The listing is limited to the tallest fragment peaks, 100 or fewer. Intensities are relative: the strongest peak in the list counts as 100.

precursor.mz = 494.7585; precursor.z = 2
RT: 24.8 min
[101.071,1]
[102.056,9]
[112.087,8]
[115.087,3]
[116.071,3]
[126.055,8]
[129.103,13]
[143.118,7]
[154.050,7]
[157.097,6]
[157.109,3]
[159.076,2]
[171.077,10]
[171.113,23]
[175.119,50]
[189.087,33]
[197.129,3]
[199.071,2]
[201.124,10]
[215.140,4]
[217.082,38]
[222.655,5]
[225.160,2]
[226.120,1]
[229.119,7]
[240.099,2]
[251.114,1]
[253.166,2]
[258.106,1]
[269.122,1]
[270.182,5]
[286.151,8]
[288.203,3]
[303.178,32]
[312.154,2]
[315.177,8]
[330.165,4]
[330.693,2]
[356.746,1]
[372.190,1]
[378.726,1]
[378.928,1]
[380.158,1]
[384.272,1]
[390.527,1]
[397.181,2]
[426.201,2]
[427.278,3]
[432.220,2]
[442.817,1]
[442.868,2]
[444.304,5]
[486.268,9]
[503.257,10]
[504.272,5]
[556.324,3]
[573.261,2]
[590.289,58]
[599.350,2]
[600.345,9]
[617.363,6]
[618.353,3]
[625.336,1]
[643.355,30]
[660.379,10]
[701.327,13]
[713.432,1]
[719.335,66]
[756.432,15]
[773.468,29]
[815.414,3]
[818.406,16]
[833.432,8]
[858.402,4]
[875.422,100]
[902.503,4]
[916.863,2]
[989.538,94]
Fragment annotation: 175.119 (y1) | 303.178 (y2) | 432.220 (y3) | 503.257 (y4) | 590.289 (y5) | 719.335 (y6) | 818.406 (y7) | 875.422 (y8) | 171.113 (b2) | 270.182 (b3) | 157.109 (y1-H2O) | 286.151 (y2-NH3) | 573.261 (y5-NH3) | 701.327 (y6-H2O) | 858.402 (y8-NH3) | 143.118 (a2) | 129.103 (int(GV-CO)) | 157.097 (int(GV)) | 159.076 (int(SA)) | 189.087 (int(ES-CO)) | 199.071 (int(ES-H2O)) | 201.124 (int(VE-CO)) | 217.082 (int(ES)) | 229.119 (int(VE)) | 101.071 (Q immonium) | 102.056 (E immonium) | 112.087 (R-NH3 immonium)
Putative IDs: {"IGVESAEQR": "99%"}
Calculated monoisotopic mass: 987.4985 Da | Precursor mass error: +4.0 ppm | Bonds covered: 8 of 8

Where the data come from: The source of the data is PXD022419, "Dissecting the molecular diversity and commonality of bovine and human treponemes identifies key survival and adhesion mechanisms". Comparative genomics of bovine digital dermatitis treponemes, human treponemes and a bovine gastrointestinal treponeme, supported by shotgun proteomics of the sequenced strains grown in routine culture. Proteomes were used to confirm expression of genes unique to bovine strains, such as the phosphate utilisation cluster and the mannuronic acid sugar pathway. Conditions of this sample: material: cell pellet. The protein sample was treated with trypsin for digestion. Instrument of acquisition: Q Exactive.